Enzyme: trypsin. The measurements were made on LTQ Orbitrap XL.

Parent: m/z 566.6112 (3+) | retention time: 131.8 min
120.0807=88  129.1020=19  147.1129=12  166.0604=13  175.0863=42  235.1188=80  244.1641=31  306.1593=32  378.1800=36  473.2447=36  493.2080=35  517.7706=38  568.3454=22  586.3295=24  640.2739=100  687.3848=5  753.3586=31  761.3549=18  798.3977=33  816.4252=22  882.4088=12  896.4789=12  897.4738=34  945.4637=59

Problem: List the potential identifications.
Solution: SRTQLTEEIFDC(+57.02)AK (99%)

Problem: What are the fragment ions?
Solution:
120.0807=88 [immonium F]  129.1020=19 [y1-H2O]  147.1129=12 [y1]  166.0604=13 [?]  175.0863=42 [?]  235.1188=80 [?]  244.1641=31 [?]  306.1593=32 [?]  378.1800=36 [y3]  473.2447=36 [b4]  493.2080=35 [y4]  517.7706=38 [?]  568.3454=22 [?]  586.3295=24 [b5]  640.2739=100 [y5]  687.3848=5 [b6]  753.3586=31 [y6]  761.3549=18 [?]  798.3977=33 [?]  816.4252=22 [b7]  882.4088=12 [y7]  896.4789=12 [?]  897.4738=34 [?]  945.4637=59 [b8]

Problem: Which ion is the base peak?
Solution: Ion y5 is the peak at m/z 640.2739: the last 5 residues (FDCAK), charge 1+.